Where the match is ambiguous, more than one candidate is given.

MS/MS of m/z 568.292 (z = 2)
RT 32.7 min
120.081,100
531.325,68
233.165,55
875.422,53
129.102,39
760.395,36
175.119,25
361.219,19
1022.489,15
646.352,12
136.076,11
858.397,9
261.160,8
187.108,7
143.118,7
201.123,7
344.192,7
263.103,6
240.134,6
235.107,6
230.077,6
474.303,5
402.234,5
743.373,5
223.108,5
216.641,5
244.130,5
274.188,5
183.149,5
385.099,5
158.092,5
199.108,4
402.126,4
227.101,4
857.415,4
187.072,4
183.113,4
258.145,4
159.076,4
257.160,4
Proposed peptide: LFDNDGISVR [0.99]
PTMs: none | Intensity explained: 82% | Backbone bonds with an ion: 9 of 9 | Peptide ends: one end was not made by the enzyme | Order not fixed by the main ion series: none
Annotation: {"120.08": "imm F", "531.33": "y5", "233.17": "a2", "875.42": "y8", "760.40": "y7", "175.12": "y1", "361.22": "y3", "1022.49": "y9", "646.35": "y6", "858.40": "y8-NH3", "261.16": "b2", "187.11": "int(SV)", "201.12": "int(IS)", "344.19": "y3-NH3", "263.10": "int(FD)", "240.13": "int(GIS-H2O)", "235.11": "int(FD-CO)", "230.08": "int(DN)", "474.30": "y4", "743.37": "y7-NH3", "274.19": "y2", "158.09": "y1-NH3", "402.13": "int(DNDG)", "857.42": "y8-H2O", "183.11": "int(IS-H2O)", "258.15": "int(GIS)", "257.16": "y2-NH3"}

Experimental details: Sample details: organism: Alternaria alternata; material: resting conidia. The digesting enzyme was trypsin. The mass spectrometer was Q Exactive.